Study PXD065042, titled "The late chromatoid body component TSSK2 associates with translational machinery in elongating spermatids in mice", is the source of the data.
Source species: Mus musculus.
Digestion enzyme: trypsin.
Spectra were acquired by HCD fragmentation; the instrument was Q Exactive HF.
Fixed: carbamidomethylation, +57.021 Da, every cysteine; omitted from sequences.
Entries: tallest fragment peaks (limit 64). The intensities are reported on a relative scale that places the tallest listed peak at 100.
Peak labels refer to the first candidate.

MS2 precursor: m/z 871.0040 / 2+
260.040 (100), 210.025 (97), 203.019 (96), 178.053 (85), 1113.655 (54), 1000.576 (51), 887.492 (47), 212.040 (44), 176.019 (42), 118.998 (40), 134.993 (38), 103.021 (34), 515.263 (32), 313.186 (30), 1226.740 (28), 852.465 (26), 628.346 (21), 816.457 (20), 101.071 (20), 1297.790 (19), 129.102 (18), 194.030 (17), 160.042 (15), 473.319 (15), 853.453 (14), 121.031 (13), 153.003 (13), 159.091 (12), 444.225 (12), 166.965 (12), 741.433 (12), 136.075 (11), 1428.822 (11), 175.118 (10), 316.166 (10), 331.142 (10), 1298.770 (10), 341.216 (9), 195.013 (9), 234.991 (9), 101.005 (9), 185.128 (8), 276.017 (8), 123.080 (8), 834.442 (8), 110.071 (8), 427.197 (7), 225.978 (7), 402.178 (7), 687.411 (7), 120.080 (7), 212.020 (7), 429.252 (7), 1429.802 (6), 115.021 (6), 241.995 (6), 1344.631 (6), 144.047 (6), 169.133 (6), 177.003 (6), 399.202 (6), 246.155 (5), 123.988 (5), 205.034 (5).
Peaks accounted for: y1 = 175.118, y2 = 246.155, y4 = 473.319, y6 = 687.411, y7 = 816.457, y8 = 887.492, y9 = 1000.576, y10 = 1113.655, y11 = 1226.740, y12 = 1297.790, y13 = 1428.822, b2 = 185.128, b3 = 313.186, b4 = 444.225, b5 = 515.263, b6 = 628.346, b7 = 741.433, b4-NH3 = 427.197, int. MAI = 316.166, int. AQM = 331.142, int. AQMA = 402.178, int. MAIL = 429.252, immonium Q = 101.071
Call: LAQMAILLAEVDKVAR [firm]
Calculated mass: 1739.9968 Da; Backbone bonds with an ion: 12 of 15; Residues the ladder does not order: L1-A2, V11-D12, K13-V14